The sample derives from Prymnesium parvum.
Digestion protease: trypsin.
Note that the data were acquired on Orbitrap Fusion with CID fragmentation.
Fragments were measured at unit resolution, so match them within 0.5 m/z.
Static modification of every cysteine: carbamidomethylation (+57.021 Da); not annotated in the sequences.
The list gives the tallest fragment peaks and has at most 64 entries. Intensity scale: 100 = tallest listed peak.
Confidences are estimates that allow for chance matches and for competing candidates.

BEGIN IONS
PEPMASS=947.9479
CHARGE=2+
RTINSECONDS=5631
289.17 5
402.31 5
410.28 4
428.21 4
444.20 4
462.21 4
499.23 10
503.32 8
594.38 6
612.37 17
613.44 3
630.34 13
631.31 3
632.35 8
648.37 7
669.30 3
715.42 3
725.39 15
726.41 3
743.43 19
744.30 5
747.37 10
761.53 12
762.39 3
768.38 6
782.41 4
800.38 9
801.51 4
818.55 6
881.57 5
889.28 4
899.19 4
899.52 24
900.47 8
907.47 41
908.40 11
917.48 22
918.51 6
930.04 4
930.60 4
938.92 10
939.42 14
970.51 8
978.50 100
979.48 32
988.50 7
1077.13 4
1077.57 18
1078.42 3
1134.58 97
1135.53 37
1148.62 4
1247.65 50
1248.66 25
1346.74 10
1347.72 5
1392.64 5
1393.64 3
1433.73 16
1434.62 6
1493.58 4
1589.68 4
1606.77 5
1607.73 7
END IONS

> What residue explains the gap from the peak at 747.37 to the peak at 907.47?
Taking the difference yields 160.10, in agreement with cysteine (C) with carbamidomethylation, residue mass 160.03.

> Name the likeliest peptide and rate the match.
1. TTGAMSVLGVACDETLGGR - 99%

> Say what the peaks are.
y3 (289.17) | y4 (402.31) | b5-H2O (444.20) | b5 (462.21) | y5 (503.32) | b7-H2O (630.34) | y6 (632.35) | b7 (648.37) | b8-H2O (743.43) | b8-H2O 13C (744.30) | y7 (747.37) | b8 (761.53) | b8 13C (762.39) | b9-H2O (800.38) | b9-H2O 13C (801.51) | b10-H2O (899.52) | b10-H2O 13C (900.47) | y8 (907.47) | y8 13C (908.40) | b10 (917.48) | b10 13C (918.51) | precursor-H2O++ (938.92) | b11-H2O (970.51) | y9 (978.50) | y9 13C (979.48) | b11 (988.50) | y10 (1077.57) | y10 13C (1078.42) | y11 (1134.58) | y11 13C (1135.53) | b12 (1148.62) | y12 (1247.65) | y12 13C (1248.66) | y13 (1346.74) | y13 13C (1347.72) | b14 (1392.64) | b14 13C (1393.64) | y14 (1433.73) | y14 13C (1434.62) | b15 (1493.58) | b16 (1606.77) | b16 13C (1607.73)